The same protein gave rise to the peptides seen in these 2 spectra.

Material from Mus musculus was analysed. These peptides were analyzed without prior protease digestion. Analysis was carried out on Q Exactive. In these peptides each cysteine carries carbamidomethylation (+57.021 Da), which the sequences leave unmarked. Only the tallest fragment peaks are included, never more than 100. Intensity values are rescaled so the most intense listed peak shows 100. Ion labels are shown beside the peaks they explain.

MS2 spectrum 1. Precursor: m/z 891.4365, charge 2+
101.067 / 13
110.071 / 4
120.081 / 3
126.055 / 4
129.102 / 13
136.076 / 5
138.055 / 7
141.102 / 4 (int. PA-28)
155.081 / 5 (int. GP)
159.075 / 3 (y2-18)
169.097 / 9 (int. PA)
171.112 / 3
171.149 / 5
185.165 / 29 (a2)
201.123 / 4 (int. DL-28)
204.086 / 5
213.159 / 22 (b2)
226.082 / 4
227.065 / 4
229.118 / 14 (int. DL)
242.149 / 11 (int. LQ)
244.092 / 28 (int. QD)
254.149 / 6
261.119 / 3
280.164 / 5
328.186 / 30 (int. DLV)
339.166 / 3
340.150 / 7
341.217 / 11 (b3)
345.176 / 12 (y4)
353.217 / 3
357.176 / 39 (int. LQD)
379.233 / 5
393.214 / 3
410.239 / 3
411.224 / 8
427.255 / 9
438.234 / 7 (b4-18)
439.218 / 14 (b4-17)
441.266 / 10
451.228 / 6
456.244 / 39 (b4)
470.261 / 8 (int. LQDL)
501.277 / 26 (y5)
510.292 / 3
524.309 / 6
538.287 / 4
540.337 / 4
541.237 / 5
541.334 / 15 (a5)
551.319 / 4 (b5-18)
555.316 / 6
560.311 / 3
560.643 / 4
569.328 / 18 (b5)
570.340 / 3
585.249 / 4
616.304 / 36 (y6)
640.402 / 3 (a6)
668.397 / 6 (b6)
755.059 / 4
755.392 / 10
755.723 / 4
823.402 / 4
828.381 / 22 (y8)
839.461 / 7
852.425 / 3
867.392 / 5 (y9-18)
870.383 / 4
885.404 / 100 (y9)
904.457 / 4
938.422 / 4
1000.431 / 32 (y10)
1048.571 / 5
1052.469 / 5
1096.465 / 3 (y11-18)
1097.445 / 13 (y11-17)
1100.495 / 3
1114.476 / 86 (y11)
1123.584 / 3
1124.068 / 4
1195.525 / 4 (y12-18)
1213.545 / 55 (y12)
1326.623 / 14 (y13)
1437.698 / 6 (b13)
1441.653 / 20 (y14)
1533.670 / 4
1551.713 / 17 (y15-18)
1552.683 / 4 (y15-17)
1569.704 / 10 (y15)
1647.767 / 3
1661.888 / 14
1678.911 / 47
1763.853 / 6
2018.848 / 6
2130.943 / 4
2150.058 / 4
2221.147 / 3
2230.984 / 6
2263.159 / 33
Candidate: VLQDLVNDGPDDRPAGT
Assignment confidence: 0.99
Alternative assignments: n/a

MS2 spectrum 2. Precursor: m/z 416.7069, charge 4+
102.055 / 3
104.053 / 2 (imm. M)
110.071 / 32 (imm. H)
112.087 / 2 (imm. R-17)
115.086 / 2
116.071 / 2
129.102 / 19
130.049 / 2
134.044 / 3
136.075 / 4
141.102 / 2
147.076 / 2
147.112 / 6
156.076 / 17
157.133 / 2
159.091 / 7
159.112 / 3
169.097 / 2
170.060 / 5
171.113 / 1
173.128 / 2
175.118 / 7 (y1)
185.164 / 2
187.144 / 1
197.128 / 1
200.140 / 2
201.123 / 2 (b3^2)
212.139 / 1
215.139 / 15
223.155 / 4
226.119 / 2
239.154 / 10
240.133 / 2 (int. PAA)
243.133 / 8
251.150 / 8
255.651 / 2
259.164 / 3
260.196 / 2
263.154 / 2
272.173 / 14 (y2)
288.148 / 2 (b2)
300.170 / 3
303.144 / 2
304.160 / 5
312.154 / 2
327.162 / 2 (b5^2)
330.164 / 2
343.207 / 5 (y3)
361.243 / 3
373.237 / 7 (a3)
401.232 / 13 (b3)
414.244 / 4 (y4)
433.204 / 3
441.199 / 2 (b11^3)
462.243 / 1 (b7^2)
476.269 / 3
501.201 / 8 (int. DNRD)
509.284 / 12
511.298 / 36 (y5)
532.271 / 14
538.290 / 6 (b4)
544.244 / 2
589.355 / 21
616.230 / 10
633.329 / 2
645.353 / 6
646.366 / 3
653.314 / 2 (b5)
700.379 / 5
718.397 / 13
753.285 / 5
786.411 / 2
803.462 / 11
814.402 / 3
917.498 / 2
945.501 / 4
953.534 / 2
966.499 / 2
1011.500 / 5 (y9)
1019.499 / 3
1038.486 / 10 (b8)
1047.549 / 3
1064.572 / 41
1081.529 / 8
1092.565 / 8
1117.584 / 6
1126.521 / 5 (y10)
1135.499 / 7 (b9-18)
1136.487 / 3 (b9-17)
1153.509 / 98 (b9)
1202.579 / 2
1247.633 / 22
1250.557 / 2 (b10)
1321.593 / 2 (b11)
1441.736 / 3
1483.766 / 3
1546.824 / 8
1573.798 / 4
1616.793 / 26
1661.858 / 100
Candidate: RMLHDNRDDPAAPR
Assignment confidence: 0.99
Alternative assignments: n/a

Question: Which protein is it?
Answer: PDZ and LIM domain protein 3 (Pdlim3, O70209).

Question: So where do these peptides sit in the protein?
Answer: RMLHDNRDDPAAPR (187-200), VLQDLVNDGPDDRPAGT (207-223).

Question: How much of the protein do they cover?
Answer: The sequence coverage is 31 of 316 residues, equal to 10%.